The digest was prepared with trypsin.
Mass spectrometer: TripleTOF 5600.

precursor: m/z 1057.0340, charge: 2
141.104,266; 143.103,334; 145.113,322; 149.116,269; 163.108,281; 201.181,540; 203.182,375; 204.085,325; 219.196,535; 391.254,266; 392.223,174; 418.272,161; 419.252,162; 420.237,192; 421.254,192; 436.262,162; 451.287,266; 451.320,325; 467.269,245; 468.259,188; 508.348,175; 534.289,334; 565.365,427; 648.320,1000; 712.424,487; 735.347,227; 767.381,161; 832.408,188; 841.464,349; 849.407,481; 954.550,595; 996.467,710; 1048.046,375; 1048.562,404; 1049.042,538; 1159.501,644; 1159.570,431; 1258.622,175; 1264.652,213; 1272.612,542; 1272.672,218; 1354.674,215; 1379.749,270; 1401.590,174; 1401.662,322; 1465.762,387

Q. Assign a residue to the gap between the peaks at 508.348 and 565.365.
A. The gap equals 57.017 and corresponds to glycine (G), which has a residue mass of 57.021.

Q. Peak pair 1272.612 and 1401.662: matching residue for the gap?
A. For a gap of 129.050, the match is glutamate (E), with residue mass 129.043.

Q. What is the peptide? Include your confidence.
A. (itraq8)-NNDSNFYIEFGGK(itraq8) [high]

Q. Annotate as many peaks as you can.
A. 391.254 a1, 419.252 b1, 451.320 y1, 508.348 y2, 565.365 y3, 648.320 b3, 712.424 y4, 735.347 b4, 841.464 y5, 849.407 b5, 954.550 y6, 996.467 b6, 1048.046 p-H2O++, 1048.562 p-NH3++, 1159.501 b7, 1264.652 y8, 1272.612 b8, 1401.662 b9, 1465.762 y10

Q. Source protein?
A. Uncharacterized protein (Ahy_B03g062802, A0A444ZVR5), residues 546 to 558.